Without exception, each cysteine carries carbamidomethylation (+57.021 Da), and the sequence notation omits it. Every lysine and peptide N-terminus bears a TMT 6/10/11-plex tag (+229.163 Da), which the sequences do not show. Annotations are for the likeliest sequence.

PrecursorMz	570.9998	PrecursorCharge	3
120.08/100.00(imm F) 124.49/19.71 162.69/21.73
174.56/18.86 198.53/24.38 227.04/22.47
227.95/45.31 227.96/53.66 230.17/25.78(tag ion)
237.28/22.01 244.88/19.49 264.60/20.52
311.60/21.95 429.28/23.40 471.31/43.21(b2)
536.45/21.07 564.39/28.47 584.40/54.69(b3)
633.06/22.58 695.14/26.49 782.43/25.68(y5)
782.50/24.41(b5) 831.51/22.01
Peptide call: IQIPTFFGDSK
Certainty: fairly confident, 90%
Calculated monoisotopic mass: 1709.9758 Da; Matched intensity: 39%; Backbone bonds with an ion: 4 of 10; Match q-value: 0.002; Protein match: ORF (ORF, Q8I7Q1); Protein positions: 234-244; Protein's organism: Drosophila melanogaster; Order taken from the database: I1-Q2, P4-T5, F7-K11

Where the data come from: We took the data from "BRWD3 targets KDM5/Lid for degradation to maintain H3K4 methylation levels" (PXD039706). The sample under study is from Drosophila melanogaster. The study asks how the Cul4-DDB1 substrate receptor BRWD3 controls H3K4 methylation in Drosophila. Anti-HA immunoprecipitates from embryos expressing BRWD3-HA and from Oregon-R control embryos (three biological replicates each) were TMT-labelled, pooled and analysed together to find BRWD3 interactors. Sample conditions: material: embryos; time: 18-24 h after egg laying; extract: anti-HA immunoprecipitation; mixed conditions: BRWD3-HA IP and Oregon-R control IP, 3 replicates each. Enzyme: trypsin. MS instrument: Orbitrap Fusion | fragmentation: HCD.